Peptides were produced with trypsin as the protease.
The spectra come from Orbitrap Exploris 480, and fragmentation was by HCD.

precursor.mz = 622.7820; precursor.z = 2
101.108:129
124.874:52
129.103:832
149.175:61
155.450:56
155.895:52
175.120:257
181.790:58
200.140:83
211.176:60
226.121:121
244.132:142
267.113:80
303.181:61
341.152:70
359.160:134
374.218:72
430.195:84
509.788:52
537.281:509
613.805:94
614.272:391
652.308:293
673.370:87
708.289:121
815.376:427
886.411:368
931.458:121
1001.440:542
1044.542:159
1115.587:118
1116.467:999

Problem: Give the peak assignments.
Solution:
ion	m/z
y(1)	175.120
y(2)	303.181
y(3)	374.218
y(4)	537.281
y(5)	652.308
y(6)	815.376
y(7)	886.411
y(8)	1001.440
y(9)	1116.467
b(2)	244.132
b(3)	359.160
b(4)	430.195
b(6)	708.289
b(2)-H2O	226.121
b(3)-H2O	341.152
a(1)	101.108
precursor-NH3++	614.272

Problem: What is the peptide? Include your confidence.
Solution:
  KDDAYDYAQR (prob. 99%)

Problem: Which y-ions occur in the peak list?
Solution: y1, y2, y3, y4, y5, y6, y7, y8 and y9.

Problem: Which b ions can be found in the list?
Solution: b2, b3, b4 and b6.